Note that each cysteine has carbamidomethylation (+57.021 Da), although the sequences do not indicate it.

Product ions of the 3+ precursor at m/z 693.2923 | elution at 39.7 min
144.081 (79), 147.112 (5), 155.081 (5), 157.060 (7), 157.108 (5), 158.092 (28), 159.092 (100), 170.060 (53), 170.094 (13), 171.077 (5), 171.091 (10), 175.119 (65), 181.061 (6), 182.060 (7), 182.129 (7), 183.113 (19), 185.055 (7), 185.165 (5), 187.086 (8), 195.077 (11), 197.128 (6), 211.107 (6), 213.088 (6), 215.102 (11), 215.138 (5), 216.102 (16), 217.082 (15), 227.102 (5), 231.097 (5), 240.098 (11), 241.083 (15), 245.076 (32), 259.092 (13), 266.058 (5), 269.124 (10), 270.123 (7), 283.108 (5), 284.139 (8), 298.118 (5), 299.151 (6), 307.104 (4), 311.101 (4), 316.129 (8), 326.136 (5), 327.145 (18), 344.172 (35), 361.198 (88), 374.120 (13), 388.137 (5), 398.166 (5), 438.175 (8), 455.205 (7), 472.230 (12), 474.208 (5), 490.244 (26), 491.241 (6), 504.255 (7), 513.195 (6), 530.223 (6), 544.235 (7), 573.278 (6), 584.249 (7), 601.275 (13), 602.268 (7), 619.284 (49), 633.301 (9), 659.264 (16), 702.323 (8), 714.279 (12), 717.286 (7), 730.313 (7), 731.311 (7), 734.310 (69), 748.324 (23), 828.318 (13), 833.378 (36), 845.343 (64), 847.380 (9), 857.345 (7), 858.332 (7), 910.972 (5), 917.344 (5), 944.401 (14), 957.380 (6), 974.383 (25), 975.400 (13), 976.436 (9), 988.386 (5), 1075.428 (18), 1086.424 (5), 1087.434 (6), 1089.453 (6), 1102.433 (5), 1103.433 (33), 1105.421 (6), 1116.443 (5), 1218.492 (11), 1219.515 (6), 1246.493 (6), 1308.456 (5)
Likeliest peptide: WEREEDEEQVEEEWR [fairly high]
Chemical formula: C88H124N24O35; Precursor mass error: -5.3 ppm; Share of listed intensity explained: 51%; Bonds covered: 12 of 14; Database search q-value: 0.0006
Explained peaks: y1-H2O 157.11, y1-NH3 158.09, immonium W 159.09, y1 175.12, internal ED-CO 217.08, internal EE-CO 231.10, internal EE-H2O 241.08, internal ED 245.08, internal EE 259.09, b2-H2O 298.12, b2 316.13, y2-NH3 344.17, y2 361.20, internal EED 374.12, internal EEE 388.14, b3-NH3 455.21, b3 472.23, y3 490.24, internal REED 530.22, y8-NH3²⁺ 544.24, a4 573.28, b4-NH3 584.25, b4 601.28, y4 619.28, a5 702.32, b5 730.31, y5 748.32, b6-NH3 828.32, b6 845.34, b7 974.38, a8 1075.43, b8 1103.43

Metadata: For digestion, trypsin was used. The fragmentation method was HCD.